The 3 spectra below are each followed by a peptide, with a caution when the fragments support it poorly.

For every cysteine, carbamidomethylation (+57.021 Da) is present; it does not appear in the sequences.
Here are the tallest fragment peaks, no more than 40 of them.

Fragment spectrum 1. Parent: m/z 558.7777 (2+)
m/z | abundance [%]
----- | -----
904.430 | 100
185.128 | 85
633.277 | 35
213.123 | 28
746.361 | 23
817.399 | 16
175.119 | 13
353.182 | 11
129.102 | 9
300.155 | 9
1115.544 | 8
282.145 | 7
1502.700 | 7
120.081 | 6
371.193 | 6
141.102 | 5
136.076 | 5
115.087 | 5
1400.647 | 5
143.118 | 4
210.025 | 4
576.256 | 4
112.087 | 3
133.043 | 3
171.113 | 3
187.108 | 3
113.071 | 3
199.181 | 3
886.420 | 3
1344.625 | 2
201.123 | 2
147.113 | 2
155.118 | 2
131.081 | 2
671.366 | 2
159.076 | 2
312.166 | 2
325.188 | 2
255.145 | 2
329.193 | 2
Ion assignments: [(175.119, "y1+"), (329.193, "y3+"), (576.256, "y5+"), (633.277, "y6+"), (746.361, "y7+"), (817.399, "y8+"), (904.430, "y9+"), (213.123, "b2+"), (300.155, "b3+"), (371.193, "b4+"), (255.145, "y2-NH3+"), (312.166, "y3-NH3+"), (886.420, "y9-H2O+"), (282.145, "b3-H2O+"), (353.182, "b4-H2O+"), (185.128, "a2+"), (131.081, "SA-CO internal"), (143.118, "LG-CO internal"), (159.076, "SA internal"), (171.113, "LG internal"), (187.108, "VS internal"), (112.087, "immonium R-NH3"), (133.043, "immonium C(cam)")]
Interpretation: [Delta:H(2)C(2)]-SVSALGSCGPR
Posterior probability: 75%
Competing matches: something else 25%

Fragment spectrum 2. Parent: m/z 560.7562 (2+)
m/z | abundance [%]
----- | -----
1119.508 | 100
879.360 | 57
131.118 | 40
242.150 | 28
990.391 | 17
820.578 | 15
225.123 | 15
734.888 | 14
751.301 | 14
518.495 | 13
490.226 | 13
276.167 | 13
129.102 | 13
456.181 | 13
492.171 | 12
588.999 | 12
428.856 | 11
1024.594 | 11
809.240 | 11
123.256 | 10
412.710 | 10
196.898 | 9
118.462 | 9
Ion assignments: [(490.226, "y4+"), (751.301, "y6+"), (879.360, "y8+"), (242.150, "b2+"), (129.102, "y1-H2O+"), (990.391, "y9-NH3+"), (225.123, "b2-NH3+")]
Interpretation: LQGATCNNN[Deamidated]K
Posterior probability: 35%
Competing matches: LQGATCN[Deamidated]NNK 30%; LQGATCNN[Deamidated]NK 20%
The fragments leave the site open.

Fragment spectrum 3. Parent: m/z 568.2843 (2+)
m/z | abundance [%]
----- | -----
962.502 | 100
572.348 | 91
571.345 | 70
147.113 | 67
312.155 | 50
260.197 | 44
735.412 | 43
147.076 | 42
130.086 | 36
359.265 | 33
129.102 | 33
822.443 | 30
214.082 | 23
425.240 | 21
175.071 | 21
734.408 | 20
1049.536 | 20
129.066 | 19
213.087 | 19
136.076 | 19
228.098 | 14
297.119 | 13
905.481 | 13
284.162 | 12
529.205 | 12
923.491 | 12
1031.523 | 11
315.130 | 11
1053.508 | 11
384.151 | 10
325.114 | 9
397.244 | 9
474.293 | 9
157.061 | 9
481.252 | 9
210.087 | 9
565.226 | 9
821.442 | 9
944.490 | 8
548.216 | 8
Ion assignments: [(147.113, "y1+"), (260.197, "y2+"), (359.265, "y3+"), (474.293, "y4+"), (571.345, "y5+"), (734.408, "y6+"), (821.442, "y7+"), (481.252, "y9++"), (175.071, "b2+"), (315.130, "b4+"), (565.226, "b6+"), (129.102, "y1-H2O+"), (130.086, "y1-NH3+"), (157.061, "b2-H2O+"), (214.082, "b3-H2O+"), (297.119, "b4-H2O+"), (384.151, "b5-H2O+"), (147.076, "a2+"), (210.087, "SGT[Dehydrated]-H2O internal"), (213.087, "PD internal"), (228.098, "SGT[Dehydrated] internal"), (312.155, "PDV internal"), (425.240, "PDVL internal"), (136.076, "immonium Y")]
Interpretation: SSGT[Dehydrated]SYPDVLK
Posterior probability: 85%
Competing matches: something else 15%

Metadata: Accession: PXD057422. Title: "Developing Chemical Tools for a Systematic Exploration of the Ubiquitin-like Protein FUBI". Sample organism: Homo sapiens. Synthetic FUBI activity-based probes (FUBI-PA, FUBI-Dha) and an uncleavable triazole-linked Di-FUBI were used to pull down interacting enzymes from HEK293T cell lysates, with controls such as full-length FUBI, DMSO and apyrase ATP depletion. enzyme=trypsin. Instrument = Orbitrap Exploris 480. Processing: isotope clusters collapsed and converted to charge 1; other peaks left as measured.